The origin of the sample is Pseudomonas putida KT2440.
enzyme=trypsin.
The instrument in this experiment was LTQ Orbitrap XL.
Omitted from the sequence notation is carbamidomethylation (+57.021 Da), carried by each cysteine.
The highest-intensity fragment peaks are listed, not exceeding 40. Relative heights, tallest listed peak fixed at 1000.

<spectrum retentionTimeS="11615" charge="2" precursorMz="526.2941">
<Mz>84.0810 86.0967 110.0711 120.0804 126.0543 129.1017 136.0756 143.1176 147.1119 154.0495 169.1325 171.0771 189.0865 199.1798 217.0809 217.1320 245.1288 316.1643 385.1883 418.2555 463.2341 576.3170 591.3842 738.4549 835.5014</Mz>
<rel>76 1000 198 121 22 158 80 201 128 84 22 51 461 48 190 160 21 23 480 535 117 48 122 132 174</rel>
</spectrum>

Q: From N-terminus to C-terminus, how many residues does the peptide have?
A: Residues: 9.

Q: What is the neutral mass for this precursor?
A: The m/z less the proton mass (1.00728), all multiplied by 2, is 1050.574 Da.

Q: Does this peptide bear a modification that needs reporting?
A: Negative.

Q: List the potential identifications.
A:
1. SEPFAFILK | 0.99

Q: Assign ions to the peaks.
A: 84.0810 -> imm K-NH3; 86.0967 -> imm L/I; 120.0804 -> imm F; 129.1017 -> y1-H2O; 147.1119 -> y1; 189.0865 -> a2; 217.0809 -> b2; 217.1320 -> int PF-CO; 245.1288 -> int PF; 316.1643 -> int PFA; 418.2555 -> y7^2+; 463.2341 -> int PFAF; 576.3170 -> int PFAFI; 591.3842 -> y5; 738.4549 -> y6; 835.5014 -> y7

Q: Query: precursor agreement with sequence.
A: Against the calculated m/z of 526.2948, the error is -1.3 ppm.

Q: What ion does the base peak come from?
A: Peak at m/z 86.0967, assigned imm L/I: the immonium ion of leucine or isoleucine.

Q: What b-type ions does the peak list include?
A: b2.